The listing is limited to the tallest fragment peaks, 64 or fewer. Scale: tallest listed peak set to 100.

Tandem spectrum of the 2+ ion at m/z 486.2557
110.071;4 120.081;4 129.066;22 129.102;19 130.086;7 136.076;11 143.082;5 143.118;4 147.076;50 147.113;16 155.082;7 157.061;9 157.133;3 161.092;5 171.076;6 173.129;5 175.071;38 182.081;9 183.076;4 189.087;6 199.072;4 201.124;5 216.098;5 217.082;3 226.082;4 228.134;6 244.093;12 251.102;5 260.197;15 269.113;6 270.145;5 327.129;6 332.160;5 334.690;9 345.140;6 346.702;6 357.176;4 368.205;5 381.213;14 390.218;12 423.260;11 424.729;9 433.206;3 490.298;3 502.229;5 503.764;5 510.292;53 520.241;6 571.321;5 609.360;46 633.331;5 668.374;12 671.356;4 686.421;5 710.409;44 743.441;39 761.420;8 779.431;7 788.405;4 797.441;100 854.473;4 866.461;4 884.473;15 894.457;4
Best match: SSSTVSYLK, almost certain
Mods: none; Error: -0.3 ppm; Protein: Phospholipid-transporting ATPase ABCA1 (ABCA1, O95477); Protein positions: 1145-1153; Precursor neutral mass: 970.497 Da; Order not shown by the fragments: none
Interpreted peaks: y(1)-H2O at 129.10, y(1)-NH3 at 130.09, Y immonium at 136.08, a(2) at 147.08, y(1) at 147.11, b(2)-H2O at 157.06, int(ST-CO) at 161.09, int(ST-H2O) at 171.08, int(TV-CO) at 173.13, b(2) at 175.07, int(ST) at 189.09, int(TV) at 201.12, b(3)-H2O at 244.09, int(SY) at 251.10, y(2) at 260.20, b(4)-H2O at 345.14, y(6)-H2O++ at 346.70, y(7)-H2O++ at 390.22, y(3) at 423.26, y(4) at 510.29, y(5) at 609.36, y(6) at 710.41, y(7)-H2O at 779.43, y(7) at 797.44, y(8)-H2O at 866.46, y(8) at 884.47

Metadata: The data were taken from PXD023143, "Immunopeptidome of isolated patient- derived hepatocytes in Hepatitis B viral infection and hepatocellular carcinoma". The specimen is from Homo sapiens. Sample conditions: extract: HLA-I bound peptides (immunoprecipitation). The spectra come from peptides that were not subjected to protease digestion. These are HCD spectra acquired on Orbitrap Fusion Lumos.